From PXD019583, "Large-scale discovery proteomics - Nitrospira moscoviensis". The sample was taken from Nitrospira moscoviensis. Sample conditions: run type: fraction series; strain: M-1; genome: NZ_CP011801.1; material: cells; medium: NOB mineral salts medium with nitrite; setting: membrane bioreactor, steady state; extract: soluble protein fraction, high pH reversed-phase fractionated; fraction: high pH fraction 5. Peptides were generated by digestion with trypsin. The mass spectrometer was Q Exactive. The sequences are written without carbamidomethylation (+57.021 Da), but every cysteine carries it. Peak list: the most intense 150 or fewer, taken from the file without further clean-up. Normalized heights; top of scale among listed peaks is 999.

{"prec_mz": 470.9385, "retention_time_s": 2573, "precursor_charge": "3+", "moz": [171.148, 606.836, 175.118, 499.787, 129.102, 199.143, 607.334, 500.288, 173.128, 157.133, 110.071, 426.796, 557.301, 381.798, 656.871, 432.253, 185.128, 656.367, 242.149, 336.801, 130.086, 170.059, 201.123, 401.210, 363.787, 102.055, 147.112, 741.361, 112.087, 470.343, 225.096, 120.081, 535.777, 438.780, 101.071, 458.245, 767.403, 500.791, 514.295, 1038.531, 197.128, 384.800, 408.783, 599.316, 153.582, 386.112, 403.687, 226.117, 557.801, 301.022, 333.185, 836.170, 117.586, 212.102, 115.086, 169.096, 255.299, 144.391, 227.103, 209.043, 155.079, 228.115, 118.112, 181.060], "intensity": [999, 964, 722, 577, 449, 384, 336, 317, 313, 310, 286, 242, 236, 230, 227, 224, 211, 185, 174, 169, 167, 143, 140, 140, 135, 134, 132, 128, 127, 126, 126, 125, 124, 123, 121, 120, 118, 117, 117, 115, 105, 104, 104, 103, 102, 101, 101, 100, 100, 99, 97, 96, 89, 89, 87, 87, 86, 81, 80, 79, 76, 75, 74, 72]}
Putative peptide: VVVDTLNRLPER
Confidence in the match: 99%
PTMs: none
Formula: C61H107N19O19
Calculated monoisotopic mass: 1409.7991 Da
Error: -3.8 ppm
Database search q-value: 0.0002
Protein match: Putative enzyme (NITMOv2_3378, A0A0K2GFN1)
Residues: 168-179
Stretches of unproven order: T5-R8, P10-E11
Peak identities: imm. E (102.06), imm. R-NH3 (112.09), a2 (171.15), y1 (175.12), b2 (199.14), y3 (401.21), y8²⁺ (499.79), y8²⁺ isotope (500.29), y8²⁺ 2nd isotope (500.79), y4 (514.30), y9²⁺ (557.30), y9²⁺ isotope (557.80), y10²⁺ (606.84), y10²⁺ isotope (607.33), y11²⁺ (656.37), y11²⁺ isotope (656.87), y6-NH3 (767.40)